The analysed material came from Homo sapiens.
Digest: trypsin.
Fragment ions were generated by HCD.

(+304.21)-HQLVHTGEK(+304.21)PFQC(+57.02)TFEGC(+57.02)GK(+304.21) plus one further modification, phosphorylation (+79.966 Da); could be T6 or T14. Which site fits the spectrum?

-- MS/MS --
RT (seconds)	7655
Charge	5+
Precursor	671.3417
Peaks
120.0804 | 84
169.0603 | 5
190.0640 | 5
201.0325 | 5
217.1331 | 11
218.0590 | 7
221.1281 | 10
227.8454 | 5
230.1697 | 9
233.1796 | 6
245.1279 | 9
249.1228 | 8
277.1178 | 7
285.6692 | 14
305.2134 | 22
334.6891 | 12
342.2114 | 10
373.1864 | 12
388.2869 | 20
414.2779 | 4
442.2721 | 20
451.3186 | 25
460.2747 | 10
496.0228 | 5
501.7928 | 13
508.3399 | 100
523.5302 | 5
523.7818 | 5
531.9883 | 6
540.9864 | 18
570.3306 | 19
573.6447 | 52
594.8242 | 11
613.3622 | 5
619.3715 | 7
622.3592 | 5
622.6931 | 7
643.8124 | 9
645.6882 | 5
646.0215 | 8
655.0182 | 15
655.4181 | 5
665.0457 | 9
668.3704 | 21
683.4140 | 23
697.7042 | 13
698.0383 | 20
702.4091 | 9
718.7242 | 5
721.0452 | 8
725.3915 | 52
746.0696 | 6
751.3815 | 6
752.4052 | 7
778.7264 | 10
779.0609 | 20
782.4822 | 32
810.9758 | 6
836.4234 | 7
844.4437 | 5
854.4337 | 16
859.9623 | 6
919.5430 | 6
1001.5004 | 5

T6 bears the modification, and the peptide is (+304.21)-HQLVHT(+79.97)GEK(+304.21)PFQC(+57.02)TFEGC(+57.02)GK(+304.21). Checked against b9+++ at 573.6447, b11+++ at 655.0182 and b12+++ at 697.7042: T6 fits, no fit for T14.

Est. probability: 99%
Ion assignments: 120.0804 is immonium F | 190.0640 is internal GC(+57.02)-CO | 217.1331 is internal PF-CO | 218.0590 is internal GC(+57.02) | 221.1281 is internal TF-CO | 245.1279 is internal PF | 249.1228 is internal TF | 277.1178 is internal FE | 285.6692 is b2++ | 305.2134 is cleaved tag | 334.6891 is y3++ | 342.2114 is b3++ | 373.1864 is internal PFQ | 414.2779 is a1 | 442.2721 is b1 | 451.3186 is y1 | 460.2747 is b5++ | 501.7928 is b6-H3PO4++ | 508.3399 is y2 | 570.3306 is b2 | 573.6447 is b9+++ | 594.8242 is b8-H3PO4++ | 619.3715 is internal GEK(+304.21) | 643.8124 is b8++ | 655.0182 is b11+++ | 655.4181 is a3 | 668.3704 is y3 | 683.4140 is b3 | 697.7042 is b12+++ | 698.0383 is b12+++ 13C | 725.3915 is y4 | 782.4822 is b4 | 810.9758 is b9-H3PO4++ | 836.4234 is y5-H2O | 854.4337 is y5 | 859.9623 is b9++ | 919.5430 is b5 | 1001.5004 is y6